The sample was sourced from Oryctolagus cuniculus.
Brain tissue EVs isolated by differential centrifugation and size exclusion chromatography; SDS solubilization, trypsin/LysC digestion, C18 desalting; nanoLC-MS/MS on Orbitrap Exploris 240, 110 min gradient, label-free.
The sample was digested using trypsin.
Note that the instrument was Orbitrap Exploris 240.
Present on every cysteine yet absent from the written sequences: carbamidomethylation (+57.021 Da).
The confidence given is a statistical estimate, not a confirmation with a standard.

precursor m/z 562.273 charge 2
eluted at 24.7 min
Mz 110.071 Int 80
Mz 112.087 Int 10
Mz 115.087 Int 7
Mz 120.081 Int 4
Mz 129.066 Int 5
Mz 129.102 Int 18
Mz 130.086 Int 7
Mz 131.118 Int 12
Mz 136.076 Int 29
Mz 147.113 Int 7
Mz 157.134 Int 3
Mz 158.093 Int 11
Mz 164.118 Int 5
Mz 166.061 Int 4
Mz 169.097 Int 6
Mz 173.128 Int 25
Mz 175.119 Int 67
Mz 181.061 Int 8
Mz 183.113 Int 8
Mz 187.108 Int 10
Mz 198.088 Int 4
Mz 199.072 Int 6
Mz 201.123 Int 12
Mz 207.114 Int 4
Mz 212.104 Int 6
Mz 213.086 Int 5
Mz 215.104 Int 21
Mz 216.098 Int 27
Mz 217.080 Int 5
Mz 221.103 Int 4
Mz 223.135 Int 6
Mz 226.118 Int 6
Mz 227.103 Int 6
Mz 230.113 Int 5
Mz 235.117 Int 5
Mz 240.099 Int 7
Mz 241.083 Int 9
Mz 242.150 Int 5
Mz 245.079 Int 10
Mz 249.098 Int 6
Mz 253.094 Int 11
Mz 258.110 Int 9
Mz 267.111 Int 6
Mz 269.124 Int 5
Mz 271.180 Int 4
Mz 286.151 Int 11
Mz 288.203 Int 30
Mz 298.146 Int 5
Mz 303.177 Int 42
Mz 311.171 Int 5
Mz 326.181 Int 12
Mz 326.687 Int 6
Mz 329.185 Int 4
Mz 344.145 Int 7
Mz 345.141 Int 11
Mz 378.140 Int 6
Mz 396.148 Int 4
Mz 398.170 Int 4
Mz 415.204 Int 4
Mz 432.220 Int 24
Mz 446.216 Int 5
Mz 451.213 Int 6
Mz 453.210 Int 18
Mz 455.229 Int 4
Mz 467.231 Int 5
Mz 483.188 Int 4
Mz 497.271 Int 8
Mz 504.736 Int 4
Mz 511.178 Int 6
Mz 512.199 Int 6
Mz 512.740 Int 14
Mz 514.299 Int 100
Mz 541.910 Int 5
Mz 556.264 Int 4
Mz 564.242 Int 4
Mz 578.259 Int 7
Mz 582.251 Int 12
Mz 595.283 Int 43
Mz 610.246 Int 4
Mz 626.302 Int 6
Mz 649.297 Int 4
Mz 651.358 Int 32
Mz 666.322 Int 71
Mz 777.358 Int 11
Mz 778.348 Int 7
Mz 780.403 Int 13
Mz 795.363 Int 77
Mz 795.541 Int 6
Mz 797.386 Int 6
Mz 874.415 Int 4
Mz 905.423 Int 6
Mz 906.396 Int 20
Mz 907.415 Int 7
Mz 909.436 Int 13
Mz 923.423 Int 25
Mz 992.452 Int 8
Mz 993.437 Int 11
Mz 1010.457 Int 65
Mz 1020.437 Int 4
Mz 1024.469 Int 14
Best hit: VDEEHPELR
Conf.: 98%
Alternatives: none
Formula: C47H74N14O18; Calculated monoisotopic mass: 1122.5306 Da; Share of listed intensity explained: 36%; Protein match: Secernin 1 (SCRN1, A0A5F9CBZ6); Location: 197-205; Precursor neutral mass: 1122.531 Da; Order not fixed by the main ion series: P6-E7
Peaks accounted for: 175.119 -> y1; 288.203 -> y2; 514.299 -> y4; 651.358 -> y5; 326.181 -> y5^2; 780.403 -> y6; 909.436 -> y7; 455.229 -> y7^2; 1024.469 -> y8; 512.740 -> y8^2; 215.104 -> b2; 344.145 -> b3; 610.246 -> b5; 158.093 -> y1-NH3; 271.180 -> y2-NH3; 497.271 -> y4-NH3; 446.216 -> y7-H2O^2; 187.108 -> a2; 582.251 -> a5; 378.140 -> internal EEH-H2O; 396.148 -> internal EEH; 511.178 -> internal DEEH; 110.071 -> Imm-H; 112.087 -> Imm-R-NH3
Apparently also in the isolation window: ISQEAYEQR/2 at m/z 562.27, with 201.123 -> b2; 303.177 -> y2; 432.220 -> y3; 595.283 -> y4; 666.322 -> y5; 795.363 -> y6; 923.423 -> y7; 1010.457 -> y8